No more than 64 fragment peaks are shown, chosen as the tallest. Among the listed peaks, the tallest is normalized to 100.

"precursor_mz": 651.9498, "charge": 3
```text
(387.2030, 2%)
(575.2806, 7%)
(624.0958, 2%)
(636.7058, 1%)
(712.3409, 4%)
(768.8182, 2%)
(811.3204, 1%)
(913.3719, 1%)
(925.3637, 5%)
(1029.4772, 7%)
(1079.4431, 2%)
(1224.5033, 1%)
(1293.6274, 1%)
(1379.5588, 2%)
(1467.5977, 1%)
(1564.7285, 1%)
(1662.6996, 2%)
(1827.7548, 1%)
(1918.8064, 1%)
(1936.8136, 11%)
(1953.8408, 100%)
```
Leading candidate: KYQC(cam)AC(cam)NPGYHSTPDR 0.99
Formula: C81H120N26O27S2
Calculated mass: 1952.8258 Da
Mass error: +0.9 ppm
Bond coverage: 8 of 15
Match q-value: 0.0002
Species: Homo sapiens
Neutral mass: 1952.828 Da
Specificity: one end was not made by the enzyme
Peak annotations:
y3	387.2030
y5	575.2806
y6	712.3409
b6	811.3204
y15^2	913.3719
b7	925.3637
y9	1029.4772
b9	1079.4431
b10-H2O	1224.5033
b11	1379.5588
y14	1662.6996
p	1953.8408

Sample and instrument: The sample derives from Homo sapiens. Proteins were subjected to digestion with trypsin. Instrument: timsTOF Pro. Fragment m/z values are singly charged equivalents where a charge could be assigned, and as recorded otherwise.